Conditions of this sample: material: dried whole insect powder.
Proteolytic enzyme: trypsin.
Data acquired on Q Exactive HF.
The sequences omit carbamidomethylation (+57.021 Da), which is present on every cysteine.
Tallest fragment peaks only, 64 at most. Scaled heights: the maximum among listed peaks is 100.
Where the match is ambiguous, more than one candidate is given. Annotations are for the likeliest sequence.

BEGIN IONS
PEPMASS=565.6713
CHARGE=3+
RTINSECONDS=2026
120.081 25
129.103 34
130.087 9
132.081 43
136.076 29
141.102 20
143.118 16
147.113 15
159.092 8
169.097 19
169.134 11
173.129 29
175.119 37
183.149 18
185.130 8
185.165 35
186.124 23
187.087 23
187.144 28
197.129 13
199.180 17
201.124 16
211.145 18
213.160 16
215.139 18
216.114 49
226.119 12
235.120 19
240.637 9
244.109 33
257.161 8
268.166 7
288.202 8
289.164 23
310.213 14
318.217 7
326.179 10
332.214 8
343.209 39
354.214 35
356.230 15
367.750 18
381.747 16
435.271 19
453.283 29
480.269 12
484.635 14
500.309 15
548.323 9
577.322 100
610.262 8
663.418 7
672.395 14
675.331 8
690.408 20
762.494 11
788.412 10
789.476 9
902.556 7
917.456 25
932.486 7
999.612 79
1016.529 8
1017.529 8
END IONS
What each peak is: 175.119 is y1+, 343.209 is y3+, 480.269 is y4+, 240.637 is y4++, 577.322 is y5+, 289.164 is y5++, 690.408 is y6+, 789.476 is y7+, 902.556 is y8+, 999.612 is y9+, 500.309 is y9++, 484.635 is y14+++, 244.109 is b2+, 326.179 is y3-NH3+, 216.114 is a2+, 226.119 is int(PAG), 257.161 is int(AGK), 310.213 is int(VPL), 354.214 is int(PAGK), 356.230 is int(AGKV), 453.283 is int(PAGKV), 159.092 is immonium W
Assignment: GWPAGKVPLVLPHPAR (prob. 0.99)
Mods: none
Mass error: +8.3 ppm
Bond coverage: 9 of 15
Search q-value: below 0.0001
Source protein: Vitellogenin A (VgA, A0A1L5LBJ0)
Location: 972-987
Precursor neutral mass: 1693.992 Da
Order not fixed by the main ion series: G1-W2, P3-V7, P14-A15